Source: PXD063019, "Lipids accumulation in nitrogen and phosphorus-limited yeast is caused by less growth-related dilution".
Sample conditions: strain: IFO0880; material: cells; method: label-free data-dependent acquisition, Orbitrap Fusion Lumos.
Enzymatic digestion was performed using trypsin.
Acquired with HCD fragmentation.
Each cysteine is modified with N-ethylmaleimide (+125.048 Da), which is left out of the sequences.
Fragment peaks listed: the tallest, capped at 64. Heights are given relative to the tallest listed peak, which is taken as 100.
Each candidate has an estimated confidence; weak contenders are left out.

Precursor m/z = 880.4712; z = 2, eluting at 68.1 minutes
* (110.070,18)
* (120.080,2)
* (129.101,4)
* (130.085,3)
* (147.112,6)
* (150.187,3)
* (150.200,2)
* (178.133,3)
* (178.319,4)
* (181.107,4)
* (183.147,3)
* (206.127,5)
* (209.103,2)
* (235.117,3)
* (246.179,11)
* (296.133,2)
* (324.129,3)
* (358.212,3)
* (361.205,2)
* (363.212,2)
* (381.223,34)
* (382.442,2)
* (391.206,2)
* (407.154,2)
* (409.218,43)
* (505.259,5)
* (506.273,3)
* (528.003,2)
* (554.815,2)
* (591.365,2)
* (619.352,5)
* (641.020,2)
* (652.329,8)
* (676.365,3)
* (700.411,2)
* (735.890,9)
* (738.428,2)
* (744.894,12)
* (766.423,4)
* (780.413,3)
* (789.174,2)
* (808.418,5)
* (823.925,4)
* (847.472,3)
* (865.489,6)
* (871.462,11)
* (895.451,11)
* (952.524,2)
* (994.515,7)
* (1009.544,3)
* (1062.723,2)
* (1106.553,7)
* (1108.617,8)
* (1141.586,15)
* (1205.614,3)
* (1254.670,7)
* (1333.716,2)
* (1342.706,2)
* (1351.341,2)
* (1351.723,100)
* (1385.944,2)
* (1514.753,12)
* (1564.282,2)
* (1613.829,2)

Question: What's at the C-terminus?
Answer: Residue: lysine (K).

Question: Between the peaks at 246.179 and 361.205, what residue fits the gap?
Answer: The step is 115.026; aspartate (D) has residue mass 115.027 and matches it.

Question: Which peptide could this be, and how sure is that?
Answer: LSAHPIFVSGVFSGDVK
How sure: very high
Also possible: n/a

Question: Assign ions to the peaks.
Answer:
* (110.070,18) imm(H)
* (120.080,2) imm(F)
* (129.101,4) y1-H2O
* (130.085,3) y1-NH3
* (147.112,6) y1
* (150.187,3) ?
* (150.200,2) ?
* (178.133,3) ?
* (178.319,4) ?
* (181.107,4) internal AH-CO
* (183.147,3) ?
* (206.127,5) ?
* (209.103,2) internal AH
* (235.117,3) internal HP
* (246.179,11) y2
* (296.133,2) internal SAH
* (324.129,3) ?
* (358.212,3) internal PIF
* (361.205,2) y3
* (363.212,2) ?
* (381.223,34) a4
* (382.442,2) ?
* (391.206,2) b4-H2O
* (407.154,2) internal FSGD
* (409.218,43) b4
* (505.259,5) y5
* (506.273,3) b5
* (528.003,2) ?
* (554.815,2) b11++
* (591.365,2) ?
* (619.352,5) b6
* (641.020,2) ?
* (652.329,8) y6
* (676.365,3) y13++
* (700.411,2) ?
* (735.890,9) y14-H2O++
* (738.428,2) a7
* (744.894,12) y14++
* (766.423,4) b7
* (780.413,3) y15++
* (789.174,2) ?
* (808.418,5) y8
* (823.925,4) y16++
* (847.472,3) b8-H2O
* (865.489,6) b8
* (871.462,11) precursor-H2O++
* (895.451,11) y9
* (952.524,2) b9
* (994.515,7) y10
* (1009.544,3) b10
* (1062.723,2) ?
* (1106.553,7) ?
* (1108.617,8) b11
* (1141.586,15) y11
* (1205.614,3) ?
* (1254.670,7) y12
* (1333.716,2) y13-H2O
* (1342.706,2) b13
* (1351.341,2) ?
* (1351.723,100) y13
* (1385.944,2) ?
* (1514.753,12) b15
* (1564.282,2) ?
* (1613.829,2) b16

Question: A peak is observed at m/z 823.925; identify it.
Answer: The peak at m/z 823.925 comes from y16++, that is, the last 16 residues (SAHPIFVSGVFSGDVK), charge 2+.

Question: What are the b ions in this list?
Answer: b4, b5, b6, b7, b8, b9, b10, b11, b13, b15 and b16.

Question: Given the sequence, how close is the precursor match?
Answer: The calculated value is m/z 880.4725, and the resulting error is -1.5 ppm.